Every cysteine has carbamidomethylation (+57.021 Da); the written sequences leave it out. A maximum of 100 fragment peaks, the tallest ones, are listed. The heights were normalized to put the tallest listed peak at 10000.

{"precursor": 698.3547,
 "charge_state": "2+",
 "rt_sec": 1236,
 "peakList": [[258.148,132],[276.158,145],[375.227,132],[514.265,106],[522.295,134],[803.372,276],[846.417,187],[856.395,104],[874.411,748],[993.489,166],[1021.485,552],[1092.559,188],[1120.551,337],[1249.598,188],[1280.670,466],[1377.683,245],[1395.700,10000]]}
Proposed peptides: {"DRLEGMTAFVEK": "99%"}
Modifications: none | Molecular formula: C60H98N16O20S | Mass error: +6.0 ppm | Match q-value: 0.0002 | Measured neutral mass: 1394.695 Da
Assignments: 1395.700: precursor, 874.411: b8, 1021.485: b9, 1280.670: y11, 1120.551: b10, 803.372: b7, 1092.559: a10, 1249.598: b11, 846.417: a8, 993.489: a9, 276.158: y2, 522.295: y4, 258.148: y2-H2O, 375.227: y3, 514.265: b4, 856.395: b8-H2O

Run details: Protease used: trypsin. MS/MS acquired on timsTOF Pro.